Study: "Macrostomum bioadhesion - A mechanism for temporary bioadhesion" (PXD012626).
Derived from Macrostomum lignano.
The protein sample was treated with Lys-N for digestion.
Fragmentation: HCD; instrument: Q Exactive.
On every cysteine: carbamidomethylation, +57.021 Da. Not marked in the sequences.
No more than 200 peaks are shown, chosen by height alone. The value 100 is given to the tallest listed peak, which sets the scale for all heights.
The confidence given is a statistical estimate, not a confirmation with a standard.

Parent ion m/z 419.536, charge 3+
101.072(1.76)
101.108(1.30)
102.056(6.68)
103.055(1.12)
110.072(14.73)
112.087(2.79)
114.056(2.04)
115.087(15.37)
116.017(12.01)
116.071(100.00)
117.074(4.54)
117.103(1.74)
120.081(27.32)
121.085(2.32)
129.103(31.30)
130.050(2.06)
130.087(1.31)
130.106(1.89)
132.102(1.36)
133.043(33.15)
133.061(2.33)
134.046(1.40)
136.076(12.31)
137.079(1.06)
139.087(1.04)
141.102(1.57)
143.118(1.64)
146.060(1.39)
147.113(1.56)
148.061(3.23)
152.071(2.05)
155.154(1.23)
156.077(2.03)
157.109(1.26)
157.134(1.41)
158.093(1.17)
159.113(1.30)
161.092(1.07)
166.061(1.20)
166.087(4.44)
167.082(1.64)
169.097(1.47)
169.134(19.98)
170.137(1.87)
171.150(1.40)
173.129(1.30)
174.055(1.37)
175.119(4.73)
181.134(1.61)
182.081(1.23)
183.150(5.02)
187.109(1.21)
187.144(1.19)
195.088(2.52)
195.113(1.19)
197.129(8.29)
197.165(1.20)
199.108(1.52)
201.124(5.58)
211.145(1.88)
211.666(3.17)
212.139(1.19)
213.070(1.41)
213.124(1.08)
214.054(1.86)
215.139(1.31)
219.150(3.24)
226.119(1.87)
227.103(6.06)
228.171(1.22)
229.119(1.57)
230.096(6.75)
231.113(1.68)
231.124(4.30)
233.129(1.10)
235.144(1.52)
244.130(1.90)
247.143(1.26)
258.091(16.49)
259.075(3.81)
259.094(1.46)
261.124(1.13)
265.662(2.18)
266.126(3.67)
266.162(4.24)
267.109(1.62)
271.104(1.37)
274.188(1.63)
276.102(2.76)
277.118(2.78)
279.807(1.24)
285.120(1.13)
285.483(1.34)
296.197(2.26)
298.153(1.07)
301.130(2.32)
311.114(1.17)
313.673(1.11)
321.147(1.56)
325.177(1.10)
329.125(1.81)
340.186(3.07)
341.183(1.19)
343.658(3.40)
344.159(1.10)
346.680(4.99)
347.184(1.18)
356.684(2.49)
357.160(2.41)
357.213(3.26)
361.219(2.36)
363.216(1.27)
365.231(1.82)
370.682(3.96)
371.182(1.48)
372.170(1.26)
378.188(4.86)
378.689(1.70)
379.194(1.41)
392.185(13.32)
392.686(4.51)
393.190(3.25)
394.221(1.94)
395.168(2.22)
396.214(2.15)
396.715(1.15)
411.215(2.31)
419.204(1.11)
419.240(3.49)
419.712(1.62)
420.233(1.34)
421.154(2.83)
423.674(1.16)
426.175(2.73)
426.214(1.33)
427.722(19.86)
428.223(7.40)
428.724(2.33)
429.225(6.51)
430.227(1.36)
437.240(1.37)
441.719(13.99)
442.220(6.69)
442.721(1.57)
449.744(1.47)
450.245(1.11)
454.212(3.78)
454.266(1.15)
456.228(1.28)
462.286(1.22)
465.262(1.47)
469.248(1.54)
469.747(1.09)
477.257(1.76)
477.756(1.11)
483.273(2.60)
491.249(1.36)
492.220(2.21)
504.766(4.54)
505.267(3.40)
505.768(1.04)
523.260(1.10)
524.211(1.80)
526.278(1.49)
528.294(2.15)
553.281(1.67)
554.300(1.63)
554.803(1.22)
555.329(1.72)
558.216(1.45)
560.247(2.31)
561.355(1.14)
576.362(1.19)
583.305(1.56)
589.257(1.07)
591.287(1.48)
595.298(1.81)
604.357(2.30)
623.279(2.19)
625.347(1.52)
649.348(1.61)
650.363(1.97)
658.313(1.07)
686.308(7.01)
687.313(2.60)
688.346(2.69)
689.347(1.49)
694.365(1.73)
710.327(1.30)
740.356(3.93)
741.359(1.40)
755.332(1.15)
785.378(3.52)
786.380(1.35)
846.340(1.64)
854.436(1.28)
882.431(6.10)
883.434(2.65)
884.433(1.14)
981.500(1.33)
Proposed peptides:
1. KHYPCPVVCP | near certain, 99%
Molecular formula: C56H85N15O14S2; Theoretical neutral mass: 1255.5842 Da; Bonds covered: 7 of 9; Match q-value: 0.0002; Precursor neutral mass: 1255.586 Da; Residues the ladder does not order: K1-H2, Y3-P4
Assignments: 101.11 [a1]; 110.07 [imm H]; 116.07 [y1]; 117.07 [y1 iso1]; 133.04 [imm C(cam)]; 134.05 [imm C(cam) iso1]; 136.08 [imm Y]; 137.08 [imm Y iso1]; 258.09 [y2-H2O]; 259.09 [y2-H2O iso1]; 266.16 [b2]; 276.10 [y2]; 296.20 [int PVV]; 343.66 [b5++]; 344.16 [b5++ iso1]; 357.16 [y3-H2O]; 392.19 [b6++]; 392.69 [b6++ iso1]; 393.19 [b6++ iso2]; 411.22 [b3-H2O]; 421.15 [int YPC]; 441.72 [b7++]; 442.22 [b7++ iso1]; 442.72 [b7++ iso2]; 454.21 [int PCPV]; 456.23 [y4-H2O]; 491.25 [b8++]; 526.28 [b4]; 553.28 [int PCPVV]; 558.22 [int HYPC]; 658.31 [a5]; 686.31 [b5]; 687.31 [b5 iso1]; 854.44 [a7]; 882.43 [b7]; 883.43 [b7 iso1]; 884.43 [b7 iso2]; 981.50 [b8]